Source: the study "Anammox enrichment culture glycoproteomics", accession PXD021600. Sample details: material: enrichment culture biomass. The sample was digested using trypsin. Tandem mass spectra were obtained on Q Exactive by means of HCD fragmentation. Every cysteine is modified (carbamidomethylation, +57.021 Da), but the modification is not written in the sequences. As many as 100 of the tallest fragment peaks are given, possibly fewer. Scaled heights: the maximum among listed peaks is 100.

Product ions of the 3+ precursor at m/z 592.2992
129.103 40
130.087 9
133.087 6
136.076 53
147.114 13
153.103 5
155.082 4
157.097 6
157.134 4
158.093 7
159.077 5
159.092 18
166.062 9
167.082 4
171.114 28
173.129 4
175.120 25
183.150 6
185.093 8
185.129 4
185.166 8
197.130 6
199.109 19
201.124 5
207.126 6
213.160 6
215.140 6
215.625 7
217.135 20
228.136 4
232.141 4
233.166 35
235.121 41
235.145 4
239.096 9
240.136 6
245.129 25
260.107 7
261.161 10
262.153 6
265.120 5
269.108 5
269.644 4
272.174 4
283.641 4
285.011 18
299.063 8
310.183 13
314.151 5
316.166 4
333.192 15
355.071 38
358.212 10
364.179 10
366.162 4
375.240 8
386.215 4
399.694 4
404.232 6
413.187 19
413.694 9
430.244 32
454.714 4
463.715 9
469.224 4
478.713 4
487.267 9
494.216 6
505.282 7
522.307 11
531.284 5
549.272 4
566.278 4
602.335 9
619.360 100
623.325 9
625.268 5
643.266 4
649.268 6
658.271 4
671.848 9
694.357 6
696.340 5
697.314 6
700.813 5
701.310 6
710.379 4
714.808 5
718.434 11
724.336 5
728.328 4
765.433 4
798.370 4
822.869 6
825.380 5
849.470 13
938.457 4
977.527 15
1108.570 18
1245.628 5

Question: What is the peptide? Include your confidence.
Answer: {"TPSFPHMQMVPFISR": 0.99}

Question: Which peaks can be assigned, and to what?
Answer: 158.093 = y1-17, 171.114 = a2, 175.120 = y1, 199.109 = b2, 245.129 = y2-17, 262.153 = y2, 310.183 = y5(2+), 358.212 = y3-17, 366.162 = PHM internal, 375.240 = y3, 454.714 = b8-18(2+), 463.715 = b8(2+), 469.224 = SFPH internal, 505.282 = y4-17, 522.307 = y4, 566.278 = PSFPH internal, 602.335 = y5-17, 619.360 = y5, 623.325 = y10(2+), 671.848 = y11(2+), 697.314 = PSFPHM internal, 718.434 = y6, 724.336 = PHMQMV internal, 798.370 = b7, 849.470 = y7, 977.527 = y8, 1108.570 = y9, 1245.628 = y10

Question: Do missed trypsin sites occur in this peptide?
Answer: None were missed.

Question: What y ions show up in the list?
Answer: y1, y2, y3, y4, y5, y6, y7, y8, y9, y10 and y11.

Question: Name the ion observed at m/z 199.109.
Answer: The annotation at m/z 199.109 is b2, which stands for the first 2 residues (TP), charge 1+.